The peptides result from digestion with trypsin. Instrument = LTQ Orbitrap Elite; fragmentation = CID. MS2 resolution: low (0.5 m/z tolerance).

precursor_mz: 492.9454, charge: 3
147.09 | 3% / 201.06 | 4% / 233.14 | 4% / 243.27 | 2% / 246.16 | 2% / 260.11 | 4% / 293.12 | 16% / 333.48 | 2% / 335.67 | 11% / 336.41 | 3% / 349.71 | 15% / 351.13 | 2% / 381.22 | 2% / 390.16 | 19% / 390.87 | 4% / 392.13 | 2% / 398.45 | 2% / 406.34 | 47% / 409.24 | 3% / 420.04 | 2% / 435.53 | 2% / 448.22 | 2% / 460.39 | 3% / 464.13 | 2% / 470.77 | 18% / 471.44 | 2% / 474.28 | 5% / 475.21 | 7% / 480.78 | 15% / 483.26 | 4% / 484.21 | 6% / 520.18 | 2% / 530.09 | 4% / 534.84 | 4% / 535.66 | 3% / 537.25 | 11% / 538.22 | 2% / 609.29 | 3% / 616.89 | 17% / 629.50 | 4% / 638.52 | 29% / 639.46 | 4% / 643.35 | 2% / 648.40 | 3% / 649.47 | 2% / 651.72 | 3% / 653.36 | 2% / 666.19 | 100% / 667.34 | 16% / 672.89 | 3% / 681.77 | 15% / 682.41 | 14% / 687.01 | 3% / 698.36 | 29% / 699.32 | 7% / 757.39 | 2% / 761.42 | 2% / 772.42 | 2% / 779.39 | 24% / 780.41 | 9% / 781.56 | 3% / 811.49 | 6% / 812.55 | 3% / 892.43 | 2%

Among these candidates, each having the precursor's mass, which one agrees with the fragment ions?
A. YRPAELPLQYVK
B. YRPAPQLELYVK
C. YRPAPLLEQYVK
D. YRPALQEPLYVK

Answer: C, YRPAPLLEQYVK.

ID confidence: 0.99
Annotated peaks: 666.19 (y(5)+ or b(11)++); 406.34 (b(7)++); 698.36 (b(6)+); 779.39 (y(6)+); 390.16 (y(6)++); 470.77 (b(8)++); 293.12 (b(5)++); 349.71 (b(6)++); 537.25 (y(4)+); 780.41 (y(6)+ M+1); 699.32 (b(6)+ M+1); 811.49 (b(7)+); 534.84 (b(9)++); 409.24 (y(3)+); 812.55 (b(7)+ M+1); 147.09 (y(1)+); 246.16 (y(2)+); 538.22 (y(4)+ M+1); 892.43 (y(7)+)